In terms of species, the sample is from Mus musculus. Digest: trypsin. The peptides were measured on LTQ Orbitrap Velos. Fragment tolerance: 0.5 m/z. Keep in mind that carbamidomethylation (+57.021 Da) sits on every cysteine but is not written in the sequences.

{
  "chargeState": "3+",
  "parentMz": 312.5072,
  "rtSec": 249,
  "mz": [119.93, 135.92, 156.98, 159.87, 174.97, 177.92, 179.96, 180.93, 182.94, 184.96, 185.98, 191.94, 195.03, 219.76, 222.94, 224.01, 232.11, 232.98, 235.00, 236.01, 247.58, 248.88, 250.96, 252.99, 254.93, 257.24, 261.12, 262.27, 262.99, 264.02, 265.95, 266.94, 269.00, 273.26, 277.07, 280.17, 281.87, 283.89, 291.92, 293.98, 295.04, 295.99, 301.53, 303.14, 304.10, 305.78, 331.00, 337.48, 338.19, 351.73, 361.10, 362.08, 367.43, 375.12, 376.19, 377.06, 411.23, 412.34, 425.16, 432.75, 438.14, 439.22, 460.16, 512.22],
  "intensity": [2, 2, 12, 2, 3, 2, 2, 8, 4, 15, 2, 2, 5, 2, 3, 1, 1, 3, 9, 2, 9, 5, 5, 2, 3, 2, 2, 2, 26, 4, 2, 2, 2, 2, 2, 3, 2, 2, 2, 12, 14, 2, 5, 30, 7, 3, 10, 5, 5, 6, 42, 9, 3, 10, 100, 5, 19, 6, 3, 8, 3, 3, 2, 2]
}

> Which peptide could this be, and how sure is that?
ALQEYRR [0.95]

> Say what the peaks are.
184.96 b2, 247.58 y3 2+, 303.14 b5 2+ or y4-H2O 2+, 331.00 y2, 376.19 y5 2+, 432.75 y6 2+

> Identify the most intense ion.
The peak at m/z 376.19 comes from y5 2+, that is, the last 5 residues (QEYRR), charge 2+.

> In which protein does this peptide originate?
Clusterin (Clu, Q06890), residues 437 to 443.

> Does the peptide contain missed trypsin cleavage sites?
The chain stayed uncut after R6, which makes 1.